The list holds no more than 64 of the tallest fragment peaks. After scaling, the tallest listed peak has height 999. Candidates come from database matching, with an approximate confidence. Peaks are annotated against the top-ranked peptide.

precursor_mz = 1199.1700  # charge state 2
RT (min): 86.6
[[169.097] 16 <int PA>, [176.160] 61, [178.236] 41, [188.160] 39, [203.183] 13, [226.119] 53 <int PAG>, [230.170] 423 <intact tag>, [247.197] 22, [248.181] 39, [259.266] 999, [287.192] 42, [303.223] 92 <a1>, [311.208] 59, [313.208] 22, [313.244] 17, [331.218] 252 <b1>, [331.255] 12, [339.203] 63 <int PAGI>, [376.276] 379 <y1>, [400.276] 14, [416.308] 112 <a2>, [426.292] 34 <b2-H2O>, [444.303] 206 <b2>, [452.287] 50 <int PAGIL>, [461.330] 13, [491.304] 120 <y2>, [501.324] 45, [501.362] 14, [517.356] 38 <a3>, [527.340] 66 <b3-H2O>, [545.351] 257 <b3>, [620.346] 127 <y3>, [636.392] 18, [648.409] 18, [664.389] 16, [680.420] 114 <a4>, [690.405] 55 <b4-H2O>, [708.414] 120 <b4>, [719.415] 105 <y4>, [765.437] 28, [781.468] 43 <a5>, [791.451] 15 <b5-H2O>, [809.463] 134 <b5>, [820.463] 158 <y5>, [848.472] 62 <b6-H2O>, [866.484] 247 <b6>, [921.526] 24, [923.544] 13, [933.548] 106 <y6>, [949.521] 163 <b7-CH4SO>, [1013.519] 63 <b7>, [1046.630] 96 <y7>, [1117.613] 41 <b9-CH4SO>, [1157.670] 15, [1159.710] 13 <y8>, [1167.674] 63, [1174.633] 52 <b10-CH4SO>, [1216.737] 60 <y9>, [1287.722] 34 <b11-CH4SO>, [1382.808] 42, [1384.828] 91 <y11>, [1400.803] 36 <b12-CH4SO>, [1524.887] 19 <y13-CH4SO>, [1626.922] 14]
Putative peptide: [TMT6plex]-TITYTGM[Oxidation]PAGILLTVEDK[TMT6plex] - secure, 99%
Chemical formula: C102[13C]8H183N21[15N]2O33S; Calculated mass: 2396.3278 Da; Precursor error: -1.0 ppm; Share of listed intensity explained: 71%; Cleavages seen: 16 of 17; Protein: UPF0173 metal-dependent hydrolase YtkL (ytkL, Q795U4); Taxon: Bacillus subtilis; Neutral mass: 2396.325 Da; Order not shown by the fragments: P8-A9

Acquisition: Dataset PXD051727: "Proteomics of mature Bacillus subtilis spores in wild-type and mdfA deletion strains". Species: Bacillus subtilis PY79. The sample: strain: PY79; material: mature spores; extract: high pH reversed-phase peptide fraction; fraction: 5. Proteins were digested with trypsin. Spectrometer: Orbitrap Fusion.